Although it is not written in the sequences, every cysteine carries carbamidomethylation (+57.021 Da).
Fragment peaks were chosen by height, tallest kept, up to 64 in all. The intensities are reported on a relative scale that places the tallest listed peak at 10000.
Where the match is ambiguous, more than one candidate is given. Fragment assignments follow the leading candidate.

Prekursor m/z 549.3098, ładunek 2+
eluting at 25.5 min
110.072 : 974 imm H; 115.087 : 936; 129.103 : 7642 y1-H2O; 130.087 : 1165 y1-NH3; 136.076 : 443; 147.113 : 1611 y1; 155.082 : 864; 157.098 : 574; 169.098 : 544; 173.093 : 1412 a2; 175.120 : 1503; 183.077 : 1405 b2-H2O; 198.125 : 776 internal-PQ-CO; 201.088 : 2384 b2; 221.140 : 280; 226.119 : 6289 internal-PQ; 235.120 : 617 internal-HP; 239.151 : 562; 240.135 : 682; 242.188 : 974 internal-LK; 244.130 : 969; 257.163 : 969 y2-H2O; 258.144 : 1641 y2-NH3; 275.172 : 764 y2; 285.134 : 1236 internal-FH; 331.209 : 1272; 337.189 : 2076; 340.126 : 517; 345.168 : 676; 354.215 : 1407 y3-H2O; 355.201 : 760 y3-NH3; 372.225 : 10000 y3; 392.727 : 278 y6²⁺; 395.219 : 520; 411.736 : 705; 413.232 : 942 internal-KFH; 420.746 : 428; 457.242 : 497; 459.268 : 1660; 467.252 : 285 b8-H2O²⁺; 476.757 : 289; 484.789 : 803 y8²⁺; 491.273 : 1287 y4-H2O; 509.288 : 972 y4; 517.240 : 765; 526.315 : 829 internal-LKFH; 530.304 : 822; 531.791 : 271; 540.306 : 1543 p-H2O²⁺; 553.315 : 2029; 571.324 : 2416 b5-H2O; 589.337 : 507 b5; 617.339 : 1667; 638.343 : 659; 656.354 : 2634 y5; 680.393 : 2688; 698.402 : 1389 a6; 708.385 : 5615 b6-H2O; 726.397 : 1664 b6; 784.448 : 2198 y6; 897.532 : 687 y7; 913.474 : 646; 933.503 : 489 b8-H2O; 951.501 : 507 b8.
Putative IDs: {"EALKFHPQK": "high, 99%"}
Chemical formula: C51H80N14O13
Monoisotopic mass: 1096.6029 Da
Mass error: +1.9 ppm
Intensity explained: 72%
Backbone bonds with an ion: 8 of 8
Order not fixed by the main ion series: none

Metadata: Source organism: Homo sapiens. Enzyme used for proteolysis: trypsin. Precursors were fragmented using HCD.